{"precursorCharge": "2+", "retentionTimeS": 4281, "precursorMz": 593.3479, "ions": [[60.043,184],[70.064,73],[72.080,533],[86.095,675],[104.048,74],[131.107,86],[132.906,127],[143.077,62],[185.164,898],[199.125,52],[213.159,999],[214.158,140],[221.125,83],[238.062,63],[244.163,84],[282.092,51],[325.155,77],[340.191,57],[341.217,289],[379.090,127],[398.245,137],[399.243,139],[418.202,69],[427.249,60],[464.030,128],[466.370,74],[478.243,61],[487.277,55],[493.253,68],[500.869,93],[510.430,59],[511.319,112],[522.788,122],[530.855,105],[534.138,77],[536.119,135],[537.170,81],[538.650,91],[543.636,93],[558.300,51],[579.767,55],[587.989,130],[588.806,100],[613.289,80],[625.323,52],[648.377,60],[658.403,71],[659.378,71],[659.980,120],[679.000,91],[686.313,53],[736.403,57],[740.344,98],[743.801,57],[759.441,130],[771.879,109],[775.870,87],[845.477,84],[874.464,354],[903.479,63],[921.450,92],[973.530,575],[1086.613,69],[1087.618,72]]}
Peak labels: 244.163 is y2; 341.217 is y3; 398.245 is y4; 511.319 is y5; 658.403 is y6; 759.441 is y7; 874.464 is y8; 973.530 is y9; 487.277 is y9++; 1086.613 is y10; 213.159 is b2; 427.249 is b4; 845.477 is b8; 185.164 is a2; 70.064 is imm(P); 72.080 is imm(V); 86.095 is imm(L/I); 1087.618 is y10 iso1
Potential peptides:
  VLVDTFLGPPK [confident]
Modified residues: none; Monoisotopic mass: 1184.6805 Da; Explained intensity: 57%; Observed mass: 1184.681 Da; Order taken from the database: P10-K11

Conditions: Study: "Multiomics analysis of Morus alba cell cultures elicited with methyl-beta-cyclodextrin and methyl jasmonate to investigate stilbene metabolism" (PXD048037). organism=Morus alba. The sample: material: suspension culture cells; extract: total protein, phenol extraction, tryptic digest. The protease here was trypsin. Instrument and fragmentation method: 6550 iFunnel Q-TOF LC/MS, CID.